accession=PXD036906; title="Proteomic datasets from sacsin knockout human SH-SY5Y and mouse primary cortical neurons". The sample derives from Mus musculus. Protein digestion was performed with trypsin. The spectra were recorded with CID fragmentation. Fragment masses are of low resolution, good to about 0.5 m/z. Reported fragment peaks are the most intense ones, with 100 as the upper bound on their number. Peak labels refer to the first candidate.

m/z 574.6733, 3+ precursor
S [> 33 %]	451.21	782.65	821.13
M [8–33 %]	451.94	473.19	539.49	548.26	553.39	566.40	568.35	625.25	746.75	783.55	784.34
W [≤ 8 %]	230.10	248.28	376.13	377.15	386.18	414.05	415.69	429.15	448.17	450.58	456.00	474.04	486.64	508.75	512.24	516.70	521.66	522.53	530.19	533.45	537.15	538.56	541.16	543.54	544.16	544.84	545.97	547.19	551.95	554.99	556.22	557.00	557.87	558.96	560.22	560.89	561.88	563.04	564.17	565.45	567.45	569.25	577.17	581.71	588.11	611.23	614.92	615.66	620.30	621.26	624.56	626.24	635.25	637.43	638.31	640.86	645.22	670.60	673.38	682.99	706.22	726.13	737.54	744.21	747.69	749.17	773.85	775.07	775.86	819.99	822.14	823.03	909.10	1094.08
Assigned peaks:
473.19: y2 +PK[TMT6plex]
415.69: y3(2+) +K[TMT6plex]
451.21: y4(2+) +A
508.75: y5(2+) +D
673.38: y8(2+) +AEE
377.15: b1 +[TMT6plex]-F
706.22: b4 +AEE
821.13: b5 +D
625.25: b7(2+) +AK[TMT6plex]
474.04: y2 M+1
822.14: b5 M+1
Assignment: [TMT6plex]-FAEEDAK[TMT6plex]PK[TMT6plex] 99%
Formula: C70[13C]12H131N14[15N]3O22
Calculated mass: 1720.9968 Da
Precursor error: +0.7 ppm
Explained intensity: 39%
Backbone bonds with an ion: 5 of 8
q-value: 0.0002
Protein: Acid-sensing ion channel 4 (Asic4, Q7TNS7)
Neutral mass: 1720.998 Da
Order not fixed by the main ion series: A2-E4, P8-K9